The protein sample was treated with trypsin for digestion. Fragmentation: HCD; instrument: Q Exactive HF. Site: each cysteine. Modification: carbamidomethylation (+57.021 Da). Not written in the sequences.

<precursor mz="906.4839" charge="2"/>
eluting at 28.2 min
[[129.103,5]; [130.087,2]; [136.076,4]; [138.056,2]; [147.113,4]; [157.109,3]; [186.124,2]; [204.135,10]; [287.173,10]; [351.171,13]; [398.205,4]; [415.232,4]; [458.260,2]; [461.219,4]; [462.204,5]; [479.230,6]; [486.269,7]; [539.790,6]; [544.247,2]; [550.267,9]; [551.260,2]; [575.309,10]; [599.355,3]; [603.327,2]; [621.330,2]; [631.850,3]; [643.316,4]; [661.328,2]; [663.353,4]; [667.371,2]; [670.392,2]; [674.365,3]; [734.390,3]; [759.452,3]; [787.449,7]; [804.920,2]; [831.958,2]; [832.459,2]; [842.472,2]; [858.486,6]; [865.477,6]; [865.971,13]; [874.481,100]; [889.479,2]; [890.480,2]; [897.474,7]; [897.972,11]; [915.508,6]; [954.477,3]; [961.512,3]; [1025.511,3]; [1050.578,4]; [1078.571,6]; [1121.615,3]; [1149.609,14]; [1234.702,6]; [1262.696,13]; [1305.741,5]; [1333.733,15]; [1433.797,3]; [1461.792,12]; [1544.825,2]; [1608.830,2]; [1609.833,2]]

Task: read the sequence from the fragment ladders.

Taking the precursor at m/z 906.4839 with its charge of 2+, we get a neutral mass of 1810.953 Da.

y series, read from the C-terminus, starting from water plus a proton (19.018):
y1 147.113: +128.095 = K
y2 204.135: +57.022 = G
y3 351.171: +147.036 = M(+15.99)
y4 479.230: +128.059 = Q
y5 550.267: +71.037 = A
y6 663.353: +113.086 = L/I
y7 734.390: +71.037 = A
y9 954.477: +220.087 = a gap that could be G + Y
y10 1025.511: +71.034 = A
From the last y ion to the intact peptide (MH+): 786.45 = a gap (residues unknown)

b ions read from the N-terminal end; the starting point is a proton (1.007):
b(n) 603.327: +602.320 = a gap (residues unknown)
b(n) 674.365: +71.038 = A
b(n) 787.449: +113.084 = L/I
b(n) 858.486: +71.037 = A
b(n) 915.508: +57.022 = G
b(n) 1078.571: +163.063 = Y
b(n) 1149.609: +71.038 = A
b(n) 1262.696: +113.087 = L/I
b(n) 1333.733: +71.037 = A
b(n) 1461.792: +128.059 = Q
b(n) 1608.830: +147.038 = M(+15.99)
Taking water and the last b ion from MH+ leaves 185.12 = a gap that could be G + K

These singly charged ions give only part of the sequence: (602.320 Da)ALAGYALAQM(ox)GK. Mass does not tell L from I, so L stands for either.

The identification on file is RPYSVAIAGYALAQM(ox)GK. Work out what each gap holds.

RPYSV weighs 602.318, for the gap of 602.320.
Its calculated mass is 1810.940 Da, and the precursor gives 1810.953.

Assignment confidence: 99%
Fragment annotation: 129.103 -> y1-H2O+; 130.087 -> y1-NH3+; 136.076 -> Imm-Y; 147.113 -> y1+; 186.124 -> y2-H2O+; 204.135 -> y2+; 287.173 -> y3-CH4SO+; 351.171 -> y3+; 415.232 -> y4-CH4SO+; 458.260 -> b9++; 461.219 -> y4-H2O+; 462.204 -> y4-NH3+; 479.230 -> y4+; 486.269 -> y5-CH4SO+; 539.790 -> b10++; 550.267 -> y5+; 575.309 -> b11++; 599.355 -> y6-CH4SO+; 603.327 -> b5+; 631.850 -> b12++; 663.353 -> y6+; 667.371 -> b13++; 670.392 -> y7-CH4SO+; 674.365 -> b6+; 734.390 -> y7+; 759.452 -> a7+; 787.449 -> b7+; 804.920 -> b15++; 858.486 -> b8+; 874.481 -> prec-CH4SO++; 890.480 -> y9-CH4SO+; 897.474 -> prec-H2O++; 897.972 -> prec-NH3++; 915.508 -> b9+; 954.477 -> y9+; 961.512 -> y10-CH4SO+; 1025.511 -> y10+; 1050.578 -> a10+; 1078.571 -> b10+; 1121.615 -> a11+; 1149.609 -> b11+; 1234.702 -> a12+; 1262.696 -> b12+; 1305.741 -> a13+; 1333.733 -> b13+; 1433.797 -> a14+; 1461.792 -> b14+; 1544.825 -> b15-CH4SO+; 1608.830 -> b15+; 1609.833 -> b15+ isotope